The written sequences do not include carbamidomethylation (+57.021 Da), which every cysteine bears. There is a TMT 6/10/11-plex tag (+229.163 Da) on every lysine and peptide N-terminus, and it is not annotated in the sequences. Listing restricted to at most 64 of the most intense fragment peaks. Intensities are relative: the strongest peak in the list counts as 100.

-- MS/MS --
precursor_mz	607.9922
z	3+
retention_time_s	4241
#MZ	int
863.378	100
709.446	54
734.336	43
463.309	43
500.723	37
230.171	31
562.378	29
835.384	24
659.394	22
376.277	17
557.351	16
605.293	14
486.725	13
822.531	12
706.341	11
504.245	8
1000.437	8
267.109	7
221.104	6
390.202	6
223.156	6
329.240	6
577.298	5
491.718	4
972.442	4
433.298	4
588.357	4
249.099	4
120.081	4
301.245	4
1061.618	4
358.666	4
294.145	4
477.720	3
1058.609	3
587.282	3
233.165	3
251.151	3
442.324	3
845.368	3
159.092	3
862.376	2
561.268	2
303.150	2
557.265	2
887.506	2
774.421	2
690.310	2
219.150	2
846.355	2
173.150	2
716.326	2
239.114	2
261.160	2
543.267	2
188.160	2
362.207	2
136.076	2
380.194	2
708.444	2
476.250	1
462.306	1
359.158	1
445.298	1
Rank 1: CNTEEHIFVSK
Probability correct: 99%
Chemical formula: C74[13C]8H130N18[15N]2O24S; Monoisotopic mass: 1820.9497 Da; Mass error: +2.8 ppm; Explained intensity: 80%; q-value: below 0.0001; Organism: Mus musculus
Ions assigned:
F immonium	120.081
y(2)-H2O++	223.156
whole tag	230.171
int. IF-CO	233.165
int. EH-CO	239.114
int. EH-H2O	249.099
int. HI	251.151
int. IF	261.160
int. EH	267.109
a(1)	362.207
y(1)	376.277
int. EHI	380.194
b(1)	390.202
y(2)-H2O	445.298
y(2)	463.309
a(2)	476.250
b(6)-H2O++	491.718
b(6)++	500.723
b(2)	504.245
b(7)++	557.265
y(3)	562.378
a(3)	577.298
b(3)-H2O	587.282
b(3)	605.293
a(4)	706.341
y(4)	709.446
b(4)-H2O	716.326
b(4)	734.336
y(5)	822.531
a(5)	835.384
b(5)-H2O	845.368
b(5)-NH3	846.355
b(5)	863.378
a(6)	972.442
b(6)	1000.437

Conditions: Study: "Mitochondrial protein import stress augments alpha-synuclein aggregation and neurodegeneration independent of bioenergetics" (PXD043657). Organism: Mus musculus. Conditions of this sample: material: spinal cord, Triton X-100 insoluble fraction; extract: 0.5% Triton X-100 insoluble fraction. The sample was digested using trypsin. The instrument was Orbitrap Fusion Lumos.